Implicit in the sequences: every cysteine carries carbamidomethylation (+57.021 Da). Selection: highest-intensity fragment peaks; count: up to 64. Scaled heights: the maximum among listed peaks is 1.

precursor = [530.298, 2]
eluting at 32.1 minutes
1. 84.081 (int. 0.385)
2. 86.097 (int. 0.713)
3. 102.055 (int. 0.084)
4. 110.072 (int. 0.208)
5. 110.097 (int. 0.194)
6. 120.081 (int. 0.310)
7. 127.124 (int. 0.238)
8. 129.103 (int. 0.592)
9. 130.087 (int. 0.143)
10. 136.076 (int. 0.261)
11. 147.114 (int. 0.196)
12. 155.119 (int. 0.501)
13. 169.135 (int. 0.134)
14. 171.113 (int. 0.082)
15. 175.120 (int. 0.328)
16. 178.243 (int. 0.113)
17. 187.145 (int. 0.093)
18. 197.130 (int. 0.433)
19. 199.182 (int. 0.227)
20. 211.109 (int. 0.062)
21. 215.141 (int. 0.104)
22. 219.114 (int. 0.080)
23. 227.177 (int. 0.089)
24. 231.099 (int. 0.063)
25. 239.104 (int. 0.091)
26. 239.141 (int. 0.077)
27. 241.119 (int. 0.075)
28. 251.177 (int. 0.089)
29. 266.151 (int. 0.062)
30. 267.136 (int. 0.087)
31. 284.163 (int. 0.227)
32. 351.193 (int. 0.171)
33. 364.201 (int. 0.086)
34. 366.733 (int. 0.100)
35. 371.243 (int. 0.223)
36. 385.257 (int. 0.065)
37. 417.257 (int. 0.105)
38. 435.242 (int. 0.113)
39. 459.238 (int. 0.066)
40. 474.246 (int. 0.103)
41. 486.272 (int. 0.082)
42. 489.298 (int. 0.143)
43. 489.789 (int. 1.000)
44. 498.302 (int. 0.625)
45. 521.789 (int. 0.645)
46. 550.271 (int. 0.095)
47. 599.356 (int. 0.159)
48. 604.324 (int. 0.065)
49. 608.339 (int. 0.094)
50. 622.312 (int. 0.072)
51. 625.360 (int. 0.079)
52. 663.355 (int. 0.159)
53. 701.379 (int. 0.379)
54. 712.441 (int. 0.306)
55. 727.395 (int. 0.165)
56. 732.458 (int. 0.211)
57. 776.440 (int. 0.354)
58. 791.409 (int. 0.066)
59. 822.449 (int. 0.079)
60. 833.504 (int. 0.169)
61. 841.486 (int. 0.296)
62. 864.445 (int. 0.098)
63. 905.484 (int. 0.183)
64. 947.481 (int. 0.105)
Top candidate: [+26.0157]-KEIIDM[+15.9949]LR [0.90]
Calculated monoisotopic mass: 1058.5794 Da
Matched intensity: 46%
Bonds covered: 6 of 7
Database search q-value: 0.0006
Protein: 2-amino-3-ketobutyrate coenzyme A ligase (kbl, A0A2G9II59)
Taxon: Prevotella intermedia
Precursor neutral mass: 1058.581 Da
Order not shown by the fragments: M6-L7
Assignments:
1. 84.081 (int. 0.385) "imm(K-NH3)"
2. 86.097 (int. 0.713) "imm(L/I)"
3. 102.055 (int. 0.084) "imm(E)"
4. 110.072 (int. 0.208) "?"
5. 110.097 (int. 0.194) "?"
6. 120.081 (int. 0.310) "?"
7. 127.124 (int. 0.238) "a1"
8. 129.103 (int. 0.592) "?"
9. 130.087 (int. 0.143) "?"
10. 136.076 (int. 0.261) "?"
11. 147.114 (int. 0.196) "?"
12. 155.119 (int. 0.501) "b1"
13. 169.135 (int. 0.134) "?"
14. 171.113 (int. 0.082) "?"
15. 175.120 (int. 0.328) "y1"
16. 178.243 (int. 0.113) "?"
17. 187.145 (int. 0.093) "?"
18. 197.130 (int. 0.433) "?"
19. 199.182 (int. 0.227) "?"
20. 211.109 (int. 0.062) "?"
21. 215.141 (int. 0.104) "?"
22. 219.114 (int. 0.080) "?"
23. 227.177 (int. 0.089) "?"
24. 231.099 (int. 0.063) "?"
25. 239.104 (int. 0.091) "?"
26. 239.141 (int. 0.077) "?"
27. 241.119 (int. 0.075) "?"
28. 251.177 (int. 0.089) "?"
29. 266.151 (int. 0.062) "b2-H2O"
30. 267.136 (int. 0.087) "b2-NH3"
31. 284.163 (int. 0.227) "b2"
32. 351.193 (int. 0.171) "?"
33. 364.201 (int. 0.086) "?"
34. 366.733 (int. 0.100) "?"
35. 371.243 (int. 0.223) "y3-CH4SO"
36. 385.257 (int. 0.065) "?"
37. 417.257 (int. 0.105) "?"
38. 435.242 (int. 0.113) "y3"
39. 459.238 (int. 0.066) "?"
40. 474.246 (int. 0.103) "?"
41. 486.272 (int. 0.082) "y4-CH4SO"
42. 489.298 (int. 0.143) "?"
43. 489.789 (int. 1.000) "?"
44. 498.302 (int. 0.625) "precursor-CH4SO 2+"
45. 521.789 (int. 0.645) "precursor-NH3 2+"
46. 550.271 (int. 0.095) "y4"
47. 599.356 (int. 0.159) "y5-CH4SO"
48. 604.324 (int. 0.065) "?"
49. 608.339 (int. 0.094) "b5-NH3"
50. 622.312 (int. 0.072) "?"
51. 625.360 (int. 0.079) "b5"
52. 663.355 (int. 0.159) "y5"
53. 701.379 (int. 0.379) "?"
54. 712.441 (int. 0.306) "y6-CH4SO"
55. 727.395 (int. 0.165) "?"
56. 732.458 (int. 0.211) "?"
57. 776.440 (int. 0.354) "y6"
58. 791.409 (int. 0.066) "?"
59. 822.449 (int. 0.079) "?"
60. 833.504 (int. 0.169) "?"
61. 841.486 (int. 0.296) "y7-CH4SO"
62. 864.445 (int. 0.098) "?"
63. 905.484 (int. 0.183) "y7"
64. 947.481 (int. 0.105) "?"

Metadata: The sample was obtained from Prevotella intermedia ATCC 25611 = DSM 20706. Sample conditions: strain: ATCC 25611; medium: brain-heart infusion and tryptic soy broth with hemin, vitamin K and cysteine; time: 24 h growth. The proteins were cleaved with trypsin. Measurements were performed with Orbitrap Fusion Lumos as the instrument.